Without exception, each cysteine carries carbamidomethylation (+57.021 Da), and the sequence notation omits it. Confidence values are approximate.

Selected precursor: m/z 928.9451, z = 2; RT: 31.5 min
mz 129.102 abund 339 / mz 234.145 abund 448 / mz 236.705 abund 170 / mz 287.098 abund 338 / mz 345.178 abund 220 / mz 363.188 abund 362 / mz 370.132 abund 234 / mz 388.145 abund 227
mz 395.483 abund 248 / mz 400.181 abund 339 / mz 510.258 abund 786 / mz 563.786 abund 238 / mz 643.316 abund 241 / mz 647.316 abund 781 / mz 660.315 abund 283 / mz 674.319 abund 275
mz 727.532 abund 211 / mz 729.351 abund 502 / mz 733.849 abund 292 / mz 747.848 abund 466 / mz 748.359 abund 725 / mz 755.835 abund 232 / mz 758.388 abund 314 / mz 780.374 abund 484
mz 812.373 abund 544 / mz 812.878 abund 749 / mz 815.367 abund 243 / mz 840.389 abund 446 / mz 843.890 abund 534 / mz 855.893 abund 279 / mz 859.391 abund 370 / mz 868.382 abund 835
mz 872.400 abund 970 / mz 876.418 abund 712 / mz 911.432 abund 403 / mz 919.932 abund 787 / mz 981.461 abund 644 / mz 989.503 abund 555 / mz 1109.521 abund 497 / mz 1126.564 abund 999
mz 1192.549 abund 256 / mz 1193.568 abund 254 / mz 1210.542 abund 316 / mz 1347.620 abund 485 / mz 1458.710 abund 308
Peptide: IGGGDTTEHIQTHFESK, 50%; else LGGGDTTEHIQTHFESK, 50%
Leucine and isoleucine cannot be told apart here.
Fragment annotation (top candidate):
mz 129.102 abund 339 = y1-H2O / mz 234.145 abund 448 = y2 / mz 236.705 abund 170 = n/a / mz 287.098 abund 338 = internal-GGGD / mz 345.178 abund 220 = y3-H2O / mz 363.188 abund 362 = y3 / mz 370.132 abund 234 = n/a / mz 388.145 abund 227 = n/a
mz 395.483 abund 248 = n/a / mz 400.181 abund 339 = b5 / mz 510.258 abund 786 = y4 / mz 563.786 abund 238 = y9++ / mz 643.316 abund 241 = n/a / mz 647.316 abund 781 = y5 / mz 660.315 abund 283 = n/a / mz 674.319 abund 275 = b13++
mz 727.532 abund 211 = n/a / mz 729.351 abund 502 = y12++ / mz 733.849 abund 292 = n/a / mz 747.848 abund 466 = b14++ / mz 748.359 abund 725 = y6 / mz 755.835 abund 232 = n/a / mz 758.388 abund 314 = n/a / mz 780.374 abund 484 = n/a
mz 812.373 abund 544 = b15++ / mz 812.878 abund 749 = b15++ isotope / mz 815.367 abund 243 = y14++ / mz 840.389 abund 446 = a9 / mz 843.890 abund 534 = y15++ / mz 855.893 abund 279 = b16++ / mz 859.391 abund 370 = y7-NH3 / mz 868.382 abund 835 = b9
mz 872.400 abund 970 = y16++ / mz 876.418 abund 712 = y7 / mz 911.432 abund 403 = n/a / mz 919.932 abund 787 = precursor-H2O++ / mz 981.461 abund 644 = b10 / mz 989.503 abund 555 = y8 / mz 1109.521 abund 497 = b11 / mz 1126.564 abund 999 = y9
mz 1192.549 abund 256 = b12-H2O / mz 1193.568 abund 254 = n/a / mz 1210.542 abund 316 = n/a / mz 1347.620 abund 485 = b13 / mz 1458.710 abund 308 = n/a

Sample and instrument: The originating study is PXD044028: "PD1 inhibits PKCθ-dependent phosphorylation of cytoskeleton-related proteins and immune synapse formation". The sample under study is from Homo sapiens. Conditions of this sample: material: primary CD4 T cells; extract: anti-PKCθ immunoprecipitation. Digestion of the proteins employed trypsin.